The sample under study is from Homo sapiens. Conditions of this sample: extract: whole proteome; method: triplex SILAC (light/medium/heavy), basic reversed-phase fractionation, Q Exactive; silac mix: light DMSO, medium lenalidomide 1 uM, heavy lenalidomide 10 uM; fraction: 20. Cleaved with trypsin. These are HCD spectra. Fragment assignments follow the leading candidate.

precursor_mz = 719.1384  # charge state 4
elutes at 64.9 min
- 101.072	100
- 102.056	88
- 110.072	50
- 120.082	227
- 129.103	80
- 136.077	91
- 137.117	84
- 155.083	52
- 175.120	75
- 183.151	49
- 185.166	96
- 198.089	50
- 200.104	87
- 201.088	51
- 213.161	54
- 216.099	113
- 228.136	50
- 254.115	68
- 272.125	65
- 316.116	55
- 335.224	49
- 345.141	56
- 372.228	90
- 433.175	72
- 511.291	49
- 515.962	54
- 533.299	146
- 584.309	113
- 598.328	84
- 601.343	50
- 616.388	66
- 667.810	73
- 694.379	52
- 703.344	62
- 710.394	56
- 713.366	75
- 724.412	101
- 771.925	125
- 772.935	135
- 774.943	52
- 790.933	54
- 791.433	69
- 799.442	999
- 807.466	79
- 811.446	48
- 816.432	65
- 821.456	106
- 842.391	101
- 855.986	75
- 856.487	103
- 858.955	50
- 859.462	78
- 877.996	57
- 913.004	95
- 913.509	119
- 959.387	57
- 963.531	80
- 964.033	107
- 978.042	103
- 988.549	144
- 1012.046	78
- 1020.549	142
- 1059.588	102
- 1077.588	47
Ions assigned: 175.120 [y1 +R], 694.379 [y11^2], 799.442 [y13^2 +PI], 533.299 [y13^3], 855.986 [y14^2 +I], 913.004 [y15^2 +N], 963.531 [y16^2 +T], 1020.549 [y17^2 +N], 216.099 [b2 +QS], 790.933 [y13-NH3^2], 1012.046 [y17-NH3^2], 198.089 [b2-H2O], 433.175 [b4-NH3], 703.344 [b7-H2O], 816.432 [b8-H2O], 101.072 [a1], 228.136 [int. LN], 102.056 [imm(E)], 120.082 [imm(F)], 791.433 [y13-NH3^2 13C], 856.487 [y14^2 13C], 913.509 [y15^2 13C], 964.033 [y16^2 13C]
Match: QSSFASLLNTNIPIGNKKEEEELRR, probable, 90%